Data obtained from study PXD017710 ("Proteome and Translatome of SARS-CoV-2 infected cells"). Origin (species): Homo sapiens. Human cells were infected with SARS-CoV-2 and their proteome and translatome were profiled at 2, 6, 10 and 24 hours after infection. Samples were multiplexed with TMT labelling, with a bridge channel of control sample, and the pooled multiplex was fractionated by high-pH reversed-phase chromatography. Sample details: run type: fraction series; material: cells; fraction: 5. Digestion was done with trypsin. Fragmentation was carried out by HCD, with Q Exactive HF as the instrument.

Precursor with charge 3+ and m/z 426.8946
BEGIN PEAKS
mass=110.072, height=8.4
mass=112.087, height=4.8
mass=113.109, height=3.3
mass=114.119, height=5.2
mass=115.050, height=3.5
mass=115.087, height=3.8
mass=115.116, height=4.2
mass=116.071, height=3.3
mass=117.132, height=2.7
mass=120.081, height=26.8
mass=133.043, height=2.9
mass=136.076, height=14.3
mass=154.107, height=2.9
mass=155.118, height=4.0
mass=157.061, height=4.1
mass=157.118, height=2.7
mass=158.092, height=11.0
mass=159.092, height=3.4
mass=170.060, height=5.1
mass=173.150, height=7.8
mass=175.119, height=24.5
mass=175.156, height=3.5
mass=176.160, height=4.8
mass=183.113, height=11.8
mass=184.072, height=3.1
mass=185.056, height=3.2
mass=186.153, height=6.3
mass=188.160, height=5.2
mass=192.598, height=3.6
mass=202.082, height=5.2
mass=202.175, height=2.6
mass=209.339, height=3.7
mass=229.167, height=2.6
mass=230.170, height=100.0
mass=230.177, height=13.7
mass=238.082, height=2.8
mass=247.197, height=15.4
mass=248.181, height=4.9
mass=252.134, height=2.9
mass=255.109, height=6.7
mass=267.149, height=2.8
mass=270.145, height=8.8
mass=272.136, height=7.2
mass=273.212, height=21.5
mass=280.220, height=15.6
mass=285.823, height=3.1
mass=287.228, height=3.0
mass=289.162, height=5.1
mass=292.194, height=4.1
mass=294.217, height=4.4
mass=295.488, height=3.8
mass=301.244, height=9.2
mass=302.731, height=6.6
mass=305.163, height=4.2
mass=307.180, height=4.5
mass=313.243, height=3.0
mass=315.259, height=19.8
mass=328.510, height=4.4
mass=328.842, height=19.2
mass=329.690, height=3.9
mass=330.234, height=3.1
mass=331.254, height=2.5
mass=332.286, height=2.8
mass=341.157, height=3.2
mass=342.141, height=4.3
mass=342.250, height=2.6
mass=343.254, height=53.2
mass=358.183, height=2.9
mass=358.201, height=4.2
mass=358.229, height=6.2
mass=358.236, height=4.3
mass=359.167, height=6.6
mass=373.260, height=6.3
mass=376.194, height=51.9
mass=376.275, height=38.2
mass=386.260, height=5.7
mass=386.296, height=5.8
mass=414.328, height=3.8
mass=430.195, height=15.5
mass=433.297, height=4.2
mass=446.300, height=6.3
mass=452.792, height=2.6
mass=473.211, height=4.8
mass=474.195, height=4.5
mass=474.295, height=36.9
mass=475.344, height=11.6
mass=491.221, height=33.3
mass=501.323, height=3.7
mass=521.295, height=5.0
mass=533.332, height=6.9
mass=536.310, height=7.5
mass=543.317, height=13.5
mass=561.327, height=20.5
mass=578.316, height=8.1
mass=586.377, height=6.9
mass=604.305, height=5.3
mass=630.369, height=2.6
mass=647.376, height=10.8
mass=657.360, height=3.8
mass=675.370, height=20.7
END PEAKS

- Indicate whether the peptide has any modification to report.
  Yes, this peptide carries a TMT 6/10/11-plex tag on the N-terminus.

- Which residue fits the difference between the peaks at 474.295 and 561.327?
  The separation is 87.032, consistent with serine (S) at residue mass 87.032.

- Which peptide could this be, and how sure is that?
  * [TMT6plex]-LMSNLDSNR 0.99

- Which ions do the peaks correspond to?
  * 175.119 = y1
* 289.162 = y2
* 376.194 = y3
* 491.221 = y4
* 604.305 = y5
* 343.254 = b1
* 474.295 = b2
* 561.327 = b3
* 675.370 = b4
* 158.092 = y1-NH3
* 272.136 = y2-NH3
* 358.183 = y3-H2O
* 359.167 = y3-NH3
* 473.211 = y4-H2O
* 474.195 = y4-NH3
* 543.317 = b3-H2O
* 657.360 = b4-H2O
* 315.259 = a1
* 446.300 = a2
* 533.332 = a3
* 647.376 = a4
* 430.195 = int(SNLD)
* 112.087 = immonium R-NH3
* 230.170 = tag ion

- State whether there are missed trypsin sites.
  The peptide contains none.